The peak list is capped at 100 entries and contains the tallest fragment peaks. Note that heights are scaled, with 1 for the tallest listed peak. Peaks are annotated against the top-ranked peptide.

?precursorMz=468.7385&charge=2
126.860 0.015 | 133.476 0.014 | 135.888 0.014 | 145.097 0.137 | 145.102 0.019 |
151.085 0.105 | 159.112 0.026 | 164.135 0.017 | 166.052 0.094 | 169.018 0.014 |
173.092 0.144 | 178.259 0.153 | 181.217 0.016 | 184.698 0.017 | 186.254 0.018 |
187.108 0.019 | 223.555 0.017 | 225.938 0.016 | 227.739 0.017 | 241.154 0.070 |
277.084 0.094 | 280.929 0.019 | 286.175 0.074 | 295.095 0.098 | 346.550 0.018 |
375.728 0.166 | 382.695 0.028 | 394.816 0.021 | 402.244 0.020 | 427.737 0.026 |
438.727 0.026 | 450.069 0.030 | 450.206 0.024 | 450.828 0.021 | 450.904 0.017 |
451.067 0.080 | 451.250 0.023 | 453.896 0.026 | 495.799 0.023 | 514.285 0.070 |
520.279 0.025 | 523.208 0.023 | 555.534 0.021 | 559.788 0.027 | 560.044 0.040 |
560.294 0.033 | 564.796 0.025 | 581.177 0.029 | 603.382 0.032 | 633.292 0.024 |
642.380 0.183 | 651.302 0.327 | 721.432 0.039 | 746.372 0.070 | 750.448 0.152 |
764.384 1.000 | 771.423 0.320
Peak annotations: 166.052 -> y1, 295.095 -> y2, 523.208 -> y4, 651.302 -> y5, 764.384 -> y6, 382.695 -> y6^2, 173.092 -> b2, 286.175 -> b3, 642.380 -> b6, 771.423 -> b7, 277.084 -> y2-18, 633.292 -> y5-18, 746.372 -> y6-18, 145.097 -> a2
Peptide call: TALKEVEM[Oxidation] - confident
Modified residues: oxidation on M8; Chemical formula: C39H69N9O15S; Monoisotopic mass: 935.4634 Da; Precursor mass error: -1.0 ppm; Backbone bonds with an ion: 5 of 7; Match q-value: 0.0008; From protein: Phosphatidylinositol 3,4,5-trisphosphate-dependent Rac exchanger 2 protein (PREX2, Q70Z35); Taxon: Homo sapiens; Observed mass: 935.462 Da

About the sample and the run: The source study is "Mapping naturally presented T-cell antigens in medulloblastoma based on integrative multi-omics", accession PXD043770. Sample species: Homo sapiens. Recorded for this sample: material: brain tumor tissue; clinical group: medulloblastoma; extract: HLA class I immunoprecipitation (W6/32). Sample preparation did not include digestion with a protease. Fragmentation was carried out by CID, with Orbitrap Fusion Lumos as the instrument.